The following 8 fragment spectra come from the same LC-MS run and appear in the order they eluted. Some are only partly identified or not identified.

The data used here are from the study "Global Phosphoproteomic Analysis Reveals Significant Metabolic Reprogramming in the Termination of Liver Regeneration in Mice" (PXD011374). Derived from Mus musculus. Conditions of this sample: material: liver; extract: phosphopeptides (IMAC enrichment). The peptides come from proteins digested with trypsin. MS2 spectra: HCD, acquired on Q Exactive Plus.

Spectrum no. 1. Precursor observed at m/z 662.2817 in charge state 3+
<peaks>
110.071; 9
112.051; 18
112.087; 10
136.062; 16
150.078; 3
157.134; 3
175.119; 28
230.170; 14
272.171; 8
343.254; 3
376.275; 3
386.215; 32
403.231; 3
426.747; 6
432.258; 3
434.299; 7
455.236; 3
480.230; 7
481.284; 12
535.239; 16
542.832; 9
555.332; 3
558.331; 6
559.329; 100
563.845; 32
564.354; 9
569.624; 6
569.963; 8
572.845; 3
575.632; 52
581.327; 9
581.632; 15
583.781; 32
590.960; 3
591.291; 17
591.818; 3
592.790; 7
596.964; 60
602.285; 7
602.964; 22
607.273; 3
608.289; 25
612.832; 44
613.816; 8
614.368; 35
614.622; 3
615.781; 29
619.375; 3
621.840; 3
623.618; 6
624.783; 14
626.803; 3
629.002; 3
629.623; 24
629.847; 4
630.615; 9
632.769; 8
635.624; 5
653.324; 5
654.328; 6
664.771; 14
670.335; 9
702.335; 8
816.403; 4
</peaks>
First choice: [+229.1629]-ITDHRHM[+15.9949]S[+79.9663]ES[+79.9663]PNR
Probability: 0.99
Labelled peaks:
ion	m/z
imm(H)	110.071
imm(R-NH3)	112.087
y1	175.119
whole tag	230.170
b1	343.254
y3	386.215
b5²⁺	426.747
y4-H3PO4	455.236
b3	559.329
p-H3PO4³⁺	629.623
y10-H3PO4²⁺	664.771

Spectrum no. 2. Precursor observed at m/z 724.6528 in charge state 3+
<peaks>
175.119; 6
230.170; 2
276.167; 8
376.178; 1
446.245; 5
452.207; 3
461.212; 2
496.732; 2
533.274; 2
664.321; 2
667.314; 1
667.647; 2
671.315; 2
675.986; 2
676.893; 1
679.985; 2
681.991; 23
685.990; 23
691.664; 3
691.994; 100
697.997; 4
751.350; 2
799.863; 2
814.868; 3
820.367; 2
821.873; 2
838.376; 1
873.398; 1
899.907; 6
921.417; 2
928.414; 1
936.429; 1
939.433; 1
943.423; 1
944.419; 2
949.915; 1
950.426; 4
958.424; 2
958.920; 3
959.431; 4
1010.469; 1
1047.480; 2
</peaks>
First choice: [+229.1629]-TDSMSSTASSTSNRSS[+79.9663]TR
Probability: 0.40
Other candidates: [+229.1629]-TDSMSSTASSTSNRS[+79.9663]STR 0.15; [+229.1629]-TDSMSSTAS[+79.9663]STSNRSSTR 0.10; [+229.1629]-TDSMSSTASSTS[+79.9663]NRSSTR 0.10; something else 0.25
The peaks do not settle the modification site.
Labelled peaks for the leading candidate:
ion	m/z
y1	175.119
whole tag	230.170
y2	276.167
b2	446.245
b3	533.274
b4	664.321
p-H3PO4³⁺	691.994
b5	751.350
y16-H3PO4²⁺	814.868
b6-H2O	820.367
b14²⁺	821.873
b6	838.376
b16-H3PO4²⁺	899.907
b7-H2O	921.417
b7	939.433
b17-H3PO4²⁺	950.426
b8	1010.469

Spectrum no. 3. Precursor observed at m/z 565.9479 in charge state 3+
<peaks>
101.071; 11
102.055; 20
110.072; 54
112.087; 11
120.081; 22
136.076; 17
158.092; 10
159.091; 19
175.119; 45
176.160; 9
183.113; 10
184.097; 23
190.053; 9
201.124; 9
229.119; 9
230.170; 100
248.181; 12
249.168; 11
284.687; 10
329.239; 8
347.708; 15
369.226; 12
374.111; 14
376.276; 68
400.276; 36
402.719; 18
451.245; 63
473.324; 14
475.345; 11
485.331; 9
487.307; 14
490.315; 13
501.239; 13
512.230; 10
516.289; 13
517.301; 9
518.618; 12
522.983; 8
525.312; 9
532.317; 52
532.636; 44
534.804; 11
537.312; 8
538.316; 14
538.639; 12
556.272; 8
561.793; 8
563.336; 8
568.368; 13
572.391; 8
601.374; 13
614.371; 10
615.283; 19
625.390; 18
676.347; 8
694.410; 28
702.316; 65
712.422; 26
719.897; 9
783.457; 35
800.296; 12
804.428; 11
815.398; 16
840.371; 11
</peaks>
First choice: [+229.1629]-VAPAGSAISNAS[+79.9663]GER
Probability: 0.99
Labelled peaks:
ion	m/z
imm(E)	102.055
imm(R-NH3)	112.087
y1-NH3	158.092
y1	175.119
whole tag	230.170
b1	329.239
b2	400.276
y5-H3PO4	501.239
b4	568.368
y6-H3PO4	615.283
b5	625.390
b6-H2O	694.410
y7-H3PO4	702.316
b6	712.422
b7	783.457
y7	800.296
y8-H3PO4	815.398

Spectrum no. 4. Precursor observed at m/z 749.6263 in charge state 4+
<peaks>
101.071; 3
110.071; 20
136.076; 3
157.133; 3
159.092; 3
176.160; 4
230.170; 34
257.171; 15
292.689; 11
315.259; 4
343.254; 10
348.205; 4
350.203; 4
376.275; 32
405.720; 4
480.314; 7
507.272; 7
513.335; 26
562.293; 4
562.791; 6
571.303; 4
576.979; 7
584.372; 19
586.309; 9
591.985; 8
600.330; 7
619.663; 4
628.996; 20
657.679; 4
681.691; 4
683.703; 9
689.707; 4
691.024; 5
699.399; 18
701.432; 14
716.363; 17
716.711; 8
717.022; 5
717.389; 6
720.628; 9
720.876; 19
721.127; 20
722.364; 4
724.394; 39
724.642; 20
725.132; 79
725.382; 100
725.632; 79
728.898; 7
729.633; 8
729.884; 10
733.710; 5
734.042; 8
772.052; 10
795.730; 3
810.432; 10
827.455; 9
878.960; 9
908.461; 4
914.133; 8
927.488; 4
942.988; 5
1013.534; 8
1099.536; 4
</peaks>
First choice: [+229.1629]-LHSQYS[+79.9663]GDK[+229.1629]YHQWQDAHK[+229.1629]
Probability: 0.85
Other candidates: [+229.1629]-LHS[+79.9663]QYSGDK[+229.1629]YHQWQDAHK[+229.1629] 0.15
The peaks do not settle the modification site.
Labelled peaks for the leading candidate:
ion	m/z
imm(Q)	101.071
imm(H)	110.071
imm(Y)	136.076
imm(W)	159.092
whole tag	230.170
y2²⁺	257.171
y3²⁺	292.689
a1	315.259
b1	343.254
b4²⁺	348.205
y4²⁺	350.203
y1	376.275
y5-NH3²⁺	405.720
b2	480.314
y6²⁺	507.272
y2	513.335
y7-H2O²⁺	562.293
y7-NH3²⁺	562.791
y7²⁺	571.303
y3	584.372
y10³⁺	600.330
y12³⁺	657.679
y4	699.399
p-H3PO4⁴⁺	725.132
p-H3PO4⁴⁺ M+1	725.382
p-H3PO4⁴⁺ M+2	725.632
b9-H3PO4²⁺	728.898
y5-NH3	810.432
y5	827.455
b11-H3PO4²⁺	878.960
b6-H3PO4	927.488
b12-H3PO4²⁺	942.988
y6	1013.534
b8-H3PO4	1099.536

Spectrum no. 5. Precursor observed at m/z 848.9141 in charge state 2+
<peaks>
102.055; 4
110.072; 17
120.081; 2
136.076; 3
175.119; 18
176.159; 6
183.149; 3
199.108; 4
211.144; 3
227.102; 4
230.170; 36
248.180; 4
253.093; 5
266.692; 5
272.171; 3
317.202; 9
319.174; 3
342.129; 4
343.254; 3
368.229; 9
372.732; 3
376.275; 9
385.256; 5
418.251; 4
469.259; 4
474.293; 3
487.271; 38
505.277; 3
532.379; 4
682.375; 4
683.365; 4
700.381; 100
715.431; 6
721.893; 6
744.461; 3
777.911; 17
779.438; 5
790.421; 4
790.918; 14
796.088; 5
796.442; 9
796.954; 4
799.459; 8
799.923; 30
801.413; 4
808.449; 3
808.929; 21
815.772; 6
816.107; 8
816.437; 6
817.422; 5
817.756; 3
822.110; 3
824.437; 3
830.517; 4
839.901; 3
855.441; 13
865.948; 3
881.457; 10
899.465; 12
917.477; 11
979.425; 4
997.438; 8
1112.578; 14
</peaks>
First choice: [+229.1629]-STS[+79.9663]PVTDPSMPIR
Probability: 0.98
Labelled peaks:
ion	m/z
y1	175.119
internal PI-CO	183.149
internal PI	211.144
whole tag	230.170
b1	317.202
y3-NH3	368.229
y3	385.256
b2	418.251
b3-H3PO4	487.271
y6-H2O	682.375
y6	700.381
p-H3PO4²⁺	799.923
p-H2O²⁺	839.901
b7-H3PO4	899.465
b7-H2O	979.425
b7	997.438
y10	1112.578

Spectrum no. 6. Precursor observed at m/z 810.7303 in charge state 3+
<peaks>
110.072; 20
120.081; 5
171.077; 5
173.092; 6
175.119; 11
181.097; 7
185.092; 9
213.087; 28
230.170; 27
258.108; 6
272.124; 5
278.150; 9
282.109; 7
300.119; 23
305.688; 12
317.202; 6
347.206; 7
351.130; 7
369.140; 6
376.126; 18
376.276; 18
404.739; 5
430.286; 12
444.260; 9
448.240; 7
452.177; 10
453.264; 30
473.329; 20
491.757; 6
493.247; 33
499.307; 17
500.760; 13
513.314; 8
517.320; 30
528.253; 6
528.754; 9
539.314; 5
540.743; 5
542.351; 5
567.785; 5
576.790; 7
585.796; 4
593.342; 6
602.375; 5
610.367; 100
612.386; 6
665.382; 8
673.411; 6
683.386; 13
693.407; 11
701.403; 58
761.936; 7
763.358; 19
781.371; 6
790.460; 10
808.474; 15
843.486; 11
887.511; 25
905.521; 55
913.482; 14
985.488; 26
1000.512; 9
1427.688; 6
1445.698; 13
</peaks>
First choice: [+229.1629]-SLSPSPDSSTAADPPT[+79.9663]PPQLR
Probability: 0.45
Other candidates: [+229.1629]-SLSPSPDSS[+79.9663]TAADPPTPPQLR 0.25; [+229.1629]-SLSPSPDSST[+79.9663]AADPPTPPQLR 0.15; [+229.1629]-SLSPSPDS[+79.9663]STAADPPTPPQLR 0.05
The peaks do not settle the modification site.
Labelled peaks for the leading candidate:
ion	m/z
internal TA	173.092
y1	175.119
internal SP	185.092
internal PD	213.087
whole tag	230.170
internal AAD	258.108
internal SPS	272.124
internal SPD-H2O	282.109
internal SPD	300.119
y5²⁺	305.688
b1	317.202
y6-H3PO4²⁺	347.206
internal PPT[+79.9663]	376.126
b2	430.286
y8-H3PO4²⁺	444.260
y8²⁺	493.247
b3-H2O	499.307
y4	513.314
b3	517.320
y5-NH3	593.342
y5	610.367
a5	673.411
b5-H2O	683.386
y6-H3PO4	693.407
b5	701.403
y7-H3PO4	790.460
y8-H3PO4	887.511
b7	913.482
y8	985.488
b8	1000.512
b13-H2O	1427.688
b13	1445.698

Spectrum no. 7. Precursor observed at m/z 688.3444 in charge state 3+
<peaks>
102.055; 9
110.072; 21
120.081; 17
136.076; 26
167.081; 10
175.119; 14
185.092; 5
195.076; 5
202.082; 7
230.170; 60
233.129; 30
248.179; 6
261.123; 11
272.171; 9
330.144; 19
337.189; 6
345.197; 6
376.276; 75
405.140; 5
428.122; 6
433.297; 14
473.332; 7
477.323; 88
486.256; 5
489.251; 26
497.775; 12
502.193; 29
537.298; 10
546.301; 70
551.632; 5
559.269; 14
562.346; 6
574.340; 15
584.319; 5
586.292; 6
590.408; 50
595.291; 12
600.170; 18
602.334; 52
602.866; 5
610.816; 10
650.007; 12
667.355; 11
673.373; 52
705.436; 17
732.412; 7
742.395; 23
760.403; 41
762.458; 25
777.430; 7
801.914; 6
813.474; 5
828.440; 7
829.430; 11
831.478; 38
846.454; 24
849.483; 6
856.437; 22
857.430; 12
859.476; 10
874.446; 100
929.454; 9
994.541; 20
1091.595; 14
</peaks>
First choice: [+229.1629]-DGSLASNPYS[+79.9663]GDLTK[+229.1629]
Probability: 0.99
Labelled peaks:
ion	m/z
imm(Y)	136.076
internal SN	202.082
whole tag	230.170
internal PY-CO	233.129
internal PY	261.123
b1	345.197
y1	376.276
internal PYS[+79.9663]	428.122
y2	477.323
b3	489.251
y7-H3PO4²⁺	497.775
y8-H3PO4²⁺	546.301
a4	574.340
b4-H2O	584.319
y3	590.408
y8²⁺	595.291
internal PYS[+79.9663]GD	600.170
b4	602.334
b5	673.373
y4	705.436
a6	732.412
b6-H2O	742.395
b6	760.403
y5	762.458
y6-H3PO4	831.478
a7	846.454
b7-H2O	856.437
b7	874.446
y6	929.454
y7-H3PO4	994.541
y8-H3PO4	1091.595

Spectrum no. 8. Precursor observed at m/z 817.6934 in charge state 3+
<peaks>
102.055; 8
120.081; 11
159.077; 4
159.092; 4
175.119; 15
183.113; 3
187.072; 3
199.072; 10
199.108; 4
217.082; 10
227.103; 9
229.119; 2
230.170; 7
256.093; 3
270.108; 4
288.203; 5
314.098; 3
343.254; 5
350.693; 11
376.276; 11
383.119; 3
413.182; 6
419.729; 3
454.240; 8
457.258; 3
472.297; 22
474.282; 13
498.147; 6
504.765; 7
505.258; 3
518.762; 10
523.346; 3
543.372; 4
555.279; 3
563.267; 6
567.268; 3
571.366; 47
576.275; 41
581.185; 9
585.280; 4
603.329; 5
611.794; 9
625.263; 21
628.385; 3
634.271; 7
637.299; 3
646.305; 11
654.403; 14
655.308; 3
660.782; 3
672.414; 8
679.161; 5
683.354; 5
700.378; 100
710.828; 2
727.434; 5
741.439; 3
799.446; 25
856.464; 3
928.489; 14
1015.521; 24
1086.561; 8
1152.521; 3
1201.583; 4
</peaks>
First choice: [+229.1629]-LEVTS[+79.9663]DS[+79.9663]EDASEVPEWLR
Probability: 0.98
Labelled peaks:
ion	m/z
imm(E)	102.055
internal AS	159.077
imm(W)	159.092
y1	175.119
internal DA	187.072
internal SE-H2O	199.072
internal PE-CO	199.108
internal SE	217.082
internal PE	227.103
internal EV	229.119
whole tag	230.170
y2	288.203
b1	343.254
y5²⁺	350.693
internal PEW	413.182
y3-NH3	457.258
b2	472.297
y3	474.282
a3	543.372
b3	571.366
y4	603.329
b4-H2O	654.403
b4	672.414
y5-NH3	683.354
y5	700.378
b5-H3PO4	741.439
y6	799.446
b6-H3PO4	856.464
y7	928.489
y8	1015.521
y9	1086.561
y10	1201.583